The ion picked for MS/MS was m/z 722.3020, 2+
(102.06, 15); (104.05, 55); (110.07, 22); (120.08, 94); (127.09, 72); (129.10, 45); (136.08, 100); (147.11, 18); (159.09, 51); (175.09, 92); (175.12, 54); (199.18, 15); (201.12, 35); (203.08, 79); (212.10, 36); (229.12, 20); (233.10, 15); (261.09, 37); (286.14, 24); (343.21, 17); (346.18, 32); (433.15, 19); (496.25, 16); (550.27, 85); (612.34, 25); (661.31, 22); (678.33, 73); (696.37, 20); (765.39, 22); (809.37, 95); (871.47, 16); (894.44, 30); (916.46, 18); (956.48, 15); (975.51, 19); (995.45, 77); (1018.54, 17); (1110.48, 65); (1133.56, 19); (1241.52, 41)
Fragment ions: 104.05 (imm. M), 120.08 (imm. F), 159.09 (imm. W), 175.09 (a2), 175.12 (y1), 203.08 (b2), 346.18 (y3), 433.15 (internal-MDW), 550.27 (y5), 661.31 (y6-NH3), 678.33 (y6), 809.37 (y7), 995.45 (y8), 1110.48 (y9), 1241.52 (y10)
Best candidate: AMMDWMQGFGNR
Match probability: 0.99
Next best: none
Formula: C61H90N18O17S3; Precursor mass error: +0.1 ppm; Bond coverage: 8 of 11; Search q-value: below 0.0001

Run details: This one is from Maribacter sp. MAR_2009_72. Sample conditions: strain: MAR_2009_72 (DSM 29384); material: cells; medium: HaHa_100V with 0.3 g/L casamino acids; treatment: galactose; dose: 2 g/L; time: harvest at OD600 0.25. Protease used: trypsin. The spectra come from Q Exactive HF, and fragmentation was by HCD.